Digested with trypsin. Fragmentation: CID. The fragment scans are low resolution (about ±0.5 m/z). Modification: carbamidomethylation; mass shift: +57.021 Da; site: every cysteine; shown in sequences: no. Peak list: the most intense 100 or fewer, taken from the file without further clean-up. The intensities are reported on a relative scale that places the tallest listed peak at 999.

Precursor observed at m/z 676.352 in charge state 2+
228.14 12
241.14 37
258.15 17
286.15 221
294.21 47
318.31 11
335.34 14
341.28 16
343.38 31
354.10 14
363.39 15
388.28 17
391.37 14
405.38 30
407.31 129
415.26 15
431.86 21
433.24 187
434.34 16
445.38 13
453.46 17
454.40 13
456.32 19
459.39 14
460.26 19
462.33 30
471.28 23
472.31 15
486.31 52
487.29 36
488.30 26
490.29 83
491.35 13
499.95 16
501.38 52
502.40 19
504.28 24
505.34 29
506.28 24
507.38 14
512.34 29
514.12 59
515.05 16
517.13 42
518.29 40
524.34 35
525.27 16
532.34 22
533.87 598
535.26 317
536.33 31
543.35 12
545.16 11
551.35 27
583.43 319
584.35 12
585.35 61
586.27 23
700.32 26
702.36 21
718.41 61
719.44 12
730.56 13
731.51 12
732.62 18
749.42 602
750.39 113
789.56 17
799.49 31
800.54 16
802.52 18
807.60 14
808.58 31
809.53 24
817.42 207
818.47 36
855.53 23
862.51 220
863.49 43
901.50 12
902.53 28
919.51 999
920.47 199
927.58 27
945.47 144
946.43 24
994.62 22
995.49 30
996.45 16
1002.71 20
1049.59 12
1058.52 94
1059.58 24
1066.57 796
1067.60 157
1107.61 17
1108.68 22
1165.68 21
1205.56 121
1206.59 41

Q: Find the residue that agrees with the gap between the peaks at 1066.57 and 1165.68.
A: For a gap of 99.11, the match is valine (V), with residue mass 99.07.

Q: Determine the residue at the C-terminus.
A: K, that is, lysine.

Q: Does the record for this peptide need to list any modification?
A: Yes. Modification list: oxidation on M11.

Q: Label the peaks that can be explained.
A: 294.21 y2 +M[+15.9949]K; 407.31 y3 +L; 535.26 y4 +Q; 749.42 y6 +DV; 862.51 y7 +L; 431.86 y7++; 919.51 y8 +G; 1066.57 y9 +F; 533.87 y9++; 1165.68 y10 +V; 583.43 y10++; 286.15 b3 +DAV; 433.24 b4 +F; 490.29 b5 +G; 718.41 b7 +LD; 817.42 b8 +V; 945.47 b9 +Q; 1058.52 b10 +L; 1205.56 b11 +M[+15.9949]; 902.53 y8-NH3; 585.35 b6-H2O; 700.32 b7-H2O; 799.49 b8-H2O; 927.58 b9-H2O; 462.33 a5; 434.34 b4 isotope; 491.35 b5 isotope; 536.33 y4 isotope; 586.27 b6-H2O isotope; 719.44 b7 isotope; 750.39 y6 isotope; 800.54 b8-H2O isotope; 818.47 b8 isotope; 863.49 y7 isotope; 920.47 y8 isotope; 946.43 b9 isotope; 1059.58 b10 isotope; 1067.60 y9 isotope; 1206.59 b11 isotope

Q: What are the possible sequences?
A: DAVFGLDVQLM[+15.9949]K
Estimated confidence: secure, 99%

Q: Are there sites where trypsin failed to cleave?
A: None present.